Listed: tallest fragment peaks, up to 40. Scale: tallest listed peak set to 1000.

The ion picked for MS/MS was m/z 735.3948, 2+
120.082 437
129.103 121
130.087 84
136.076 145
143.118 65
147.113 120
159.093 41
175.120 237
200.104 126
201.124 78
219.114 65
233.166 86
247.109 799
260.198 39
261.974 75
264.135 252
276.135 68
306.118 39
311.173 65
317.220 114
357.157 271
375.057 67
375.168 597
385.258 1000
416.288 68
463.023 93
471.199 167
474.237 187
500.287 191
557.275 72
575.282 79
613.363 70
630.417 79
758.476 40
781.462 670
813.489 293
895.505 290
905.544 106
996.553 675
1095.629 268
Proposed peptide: [Formyl]-FAQVTNPAIDPLR [medium, 80%]
Precursor neutral mass: 1468.775 Da
What each peak is:
120.082 437 imm. F
129.103 121 ?
130.087 84 ?
136.076 145 ?
143.118 65 ?
147.113 120 ?
159.093 41 ?
175.120 237 y1
200.104 126 internal AQ
201.124 78 internal VT
219.114 65 a2
233.166 86 ?
247.109 799 b2
260.198 39 ?
261.974 75 ?
264.135 252 ?
276.135 68 ?
306.118 39 ?
311.173 65 ?
317.220 114 ?
357.157 271 b3-H2O
375.057 67 ?
375.168 597 b3
385.258 1000 y3
416.288 68 ?
463.023 93 ?
471.199 167 ?
474.237 187 b4
500.287 191 y4
557.275 72 b5-H2O
575.282 79 b5
613.363 70 ?
630.417 79 ?
758.476 40 ?
781.462 670 y7
813.489 293 ?
895.505 290 y8
905.544 106 ?
996.553 675 y9
1095.629 268 y10

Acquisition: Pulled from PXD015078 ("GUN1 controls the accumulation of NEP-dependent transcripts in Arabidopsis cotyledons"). Species: Arabidopsis thaliana. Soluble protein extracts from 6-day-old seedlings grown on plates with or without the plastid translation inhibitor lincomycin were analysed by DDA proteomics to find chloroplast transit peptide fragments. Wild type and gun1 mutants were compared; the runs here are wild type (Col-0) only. Recorded for this sample: strain: Col-0; genotype: wild type; material: seedlings (cotyledons); treatment: none (no lincomycin); time: 6 days after sowing; extract: soluble protein fraction. Protease used: trypsin. MS used: Q Exactive.